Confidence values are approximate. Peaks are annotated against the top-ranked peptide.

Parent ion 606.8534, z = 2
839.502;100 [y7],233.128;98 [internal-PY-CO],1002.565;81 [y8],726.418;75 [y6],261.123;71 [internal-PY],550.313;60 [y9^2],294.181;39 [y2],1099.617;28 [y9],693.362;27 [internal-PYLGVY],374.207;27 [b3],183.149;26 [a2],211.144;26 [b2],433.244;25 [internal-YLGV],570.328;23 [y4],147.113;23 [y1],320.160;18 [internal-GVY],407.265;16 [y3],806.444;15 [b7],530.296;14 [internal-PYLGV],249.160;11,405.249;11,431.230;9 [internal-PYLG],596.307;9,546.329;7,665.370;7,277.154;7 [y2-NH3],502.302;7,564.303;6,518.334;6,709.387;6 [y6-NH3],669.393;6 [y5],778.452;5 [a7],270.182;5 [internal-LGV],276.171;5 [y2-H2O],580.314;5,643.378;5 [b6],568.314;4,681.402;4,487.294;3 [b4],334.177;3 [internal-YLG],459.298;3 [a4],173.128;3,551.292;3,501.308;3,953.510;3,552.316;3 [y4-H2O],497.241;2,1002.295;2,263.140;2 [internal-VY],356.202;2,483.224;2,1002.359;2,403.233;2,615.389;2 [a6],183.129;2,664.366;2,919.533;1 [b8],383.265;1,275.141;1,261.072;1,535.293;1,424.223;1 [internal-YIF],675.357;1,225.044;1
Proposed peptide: IPYLGVYIFK [firm, 99%]
Mods: none | Monoisotopic mass: 1211.6954 Da | Protein match: Multimerin-1 (Mmrn1, B2RPV6) | Organism: Mus musculus

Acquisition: The sample analysed here came from Mus musculus. Sample details: genotype: wild type; material: platelet releasate; treatment: thrombin 0.5 U/ml; time: 5 min; sex: male. Proteolytic enzyme: trypsin. Peptides were fragmented with HCD and the spectra were recorded on Q Exactive HF.